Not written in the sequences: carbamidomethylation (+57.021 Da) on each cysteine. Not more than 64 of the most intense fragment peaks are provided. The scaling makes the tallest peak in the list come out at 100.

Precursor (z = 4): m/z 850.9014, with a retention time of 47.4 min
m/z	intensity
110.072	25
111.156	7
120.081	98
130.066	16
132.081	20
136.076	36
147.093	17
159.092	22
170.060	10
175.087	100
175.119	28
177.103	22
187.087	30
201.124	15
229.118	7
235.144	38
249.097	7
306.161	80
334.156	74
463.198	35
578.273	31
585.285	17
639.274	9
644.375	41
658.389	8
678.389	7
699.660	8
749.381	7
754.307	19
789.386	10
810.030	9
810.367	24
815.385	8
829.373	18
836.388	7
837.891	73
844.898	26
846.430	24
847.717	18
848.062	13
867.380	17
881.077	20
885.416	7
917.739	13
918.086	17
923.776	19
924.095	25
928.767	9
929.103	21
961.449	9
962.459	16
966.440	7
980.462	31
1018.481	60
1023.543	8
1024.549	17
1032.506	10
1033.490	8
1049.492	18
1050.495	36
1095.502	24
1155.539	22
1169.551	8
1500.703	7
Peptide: (+42.01)-GAKFWEVISDEHGIDPTGTYHGDSDLQLDR (high)
Molecular formula: C149H218N40O52 | Theoretical neutral mass: 3399.5644 Da | Backbone bonds with an ion: 11 of 29 | Species: Homo sapiens | Measured neutral mass: 3399.576 Da | Residues whose order the peaks leave open: G1-V7, S9-E11, G13-D15, P16-Y20, S24-D25, L26-D29
Ions assigned: 120.081 [immonium F] | 837.891 [y15(2+)] | 1018.481 [y9] | 644.375 [y5] | 136.076 [immonium Y] | 463.198 [FWE internal] | 980.462 [y18(2+)] | 578.273 [y10(2+)] | 175.119 [y1] | 110.072 [immonium H] | 810.367 [y22(3+) 13C] | 846.430 [y7] | 1155.539 [y10] | 159.092 [immonium W] | 847.717 [y23(3+)] | 829.373 [y15-NH3(2+)] | 961.449 [y8] | 810.030 [y22(3+)] | 699.660 [y19(3+)] | 1033.490 [b19-NH3(2+)]

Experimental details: Origin (species): Homo sapiens. Method used for fragmentation: HCD.